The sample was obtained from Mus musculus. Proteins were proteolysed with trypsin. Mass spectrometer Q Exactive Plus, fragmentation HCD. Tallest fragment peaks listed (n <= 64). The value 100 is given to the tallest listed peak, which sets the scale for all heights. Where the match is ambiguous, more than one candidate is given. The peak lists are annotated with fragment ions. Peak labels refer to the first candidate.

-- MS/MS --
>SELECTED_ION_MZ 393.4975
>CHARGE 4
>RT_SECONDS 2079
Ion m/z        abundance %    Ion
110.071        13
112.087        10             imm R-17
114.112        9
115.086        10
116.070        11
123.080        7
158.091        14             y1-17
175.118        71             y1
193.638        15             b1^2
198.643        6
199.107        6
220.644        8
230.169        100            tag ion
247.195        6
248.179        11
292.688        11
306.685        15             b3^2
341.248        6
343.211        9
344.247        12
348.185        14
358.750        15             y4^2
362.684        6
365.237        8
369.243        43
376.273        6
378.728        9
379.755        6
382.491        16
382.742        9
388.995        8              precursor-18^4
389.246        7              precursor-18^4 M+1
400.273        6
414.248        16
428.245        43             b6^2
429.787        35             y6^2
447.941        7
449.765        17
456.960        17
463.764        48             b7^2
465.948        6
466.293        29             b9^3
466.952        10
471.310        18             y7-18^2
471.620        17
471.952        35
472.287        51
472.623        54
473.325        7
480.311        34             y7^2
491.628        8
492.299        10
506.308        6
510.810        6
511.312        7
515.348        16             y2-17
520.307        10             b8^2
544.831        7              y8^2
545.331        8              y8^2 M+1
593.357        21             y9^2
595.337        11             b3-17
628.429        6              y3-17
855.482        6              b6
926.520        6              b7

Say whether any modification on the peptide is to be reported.
Yes. Reportable: a TMT 6/10/11-plex tag on the N-terminus and a TMT 6/10/11-plex tag on K9.

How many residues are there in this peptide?
A total of 10 residues.

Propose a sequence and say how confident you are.
  (tmt)-RPETAAALK(tmt)R 99%

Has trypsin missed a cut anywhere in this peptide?
The missed-cleavage count is 1, with no cut after K9.